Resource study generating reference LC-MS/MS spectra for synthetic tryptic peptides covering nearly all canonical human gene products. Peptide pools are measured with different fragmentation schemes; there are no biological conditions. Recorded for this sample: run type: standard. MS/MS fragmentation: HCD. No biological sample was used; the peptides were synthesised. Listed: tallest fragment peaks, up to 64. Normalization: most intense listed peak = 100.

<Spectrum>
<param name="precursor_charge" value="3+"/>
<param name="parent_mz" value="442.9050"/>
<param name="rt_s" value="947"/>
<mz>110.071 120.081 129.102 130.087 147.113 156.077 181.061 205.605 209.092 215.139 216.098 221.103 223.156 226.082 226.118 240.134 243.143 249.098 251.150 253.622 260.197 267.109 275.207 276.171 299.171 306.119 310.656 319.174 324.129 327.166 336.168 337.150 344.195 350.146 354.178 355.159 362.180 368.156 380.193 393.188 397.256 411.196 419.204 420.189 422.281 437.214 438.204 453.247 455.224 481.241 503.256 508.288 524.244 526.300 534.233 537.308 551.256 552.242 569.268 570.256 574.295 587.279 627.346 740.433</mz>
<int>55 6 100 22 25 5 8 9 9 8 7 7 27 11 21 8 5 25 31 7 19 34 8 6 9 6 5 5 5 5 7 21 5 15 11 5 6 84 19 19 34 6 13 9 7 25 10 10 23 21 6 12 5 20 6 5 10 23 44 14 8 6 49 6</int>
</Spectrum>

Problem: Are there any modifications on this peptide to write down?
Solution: No reportable modification.

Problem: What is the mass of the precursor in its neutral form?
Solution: M = (m/z − 1.00728) × 3 = 1325.693 Da.

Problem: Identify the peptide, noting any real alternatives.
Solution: ENKTNITEHIK (99%)

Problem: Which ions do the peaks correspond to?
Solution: y1 = 147.113; y2 = 260.197; y3 = 397.256; y4 = 526.300; y5 = 627.346; y6 = 740.433; b5 = 587.279; y1-H2O = 129.102; y1-NH3 = 130.087; y4-H2O = 508.288; b2-H2O = 226.082; b3-H2O = 354.178; b3-NH3 = 355.159; b4-H2O = 455.224; b5-H2O = 569.268; b5-NH3 = 570.256; a2 = 216.098; a3 = 344.195; internal TEH-H2O = 350.146; internal EHI-H2O = 362.180; internal TEH = 368.156; internal EHI = 380.193; internal ITEH = 481.241; H immonium = 110.071

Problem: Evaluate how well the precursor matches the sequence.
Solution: The calculated m/z comes out at 442.9053, for an error of -0.6 ppm.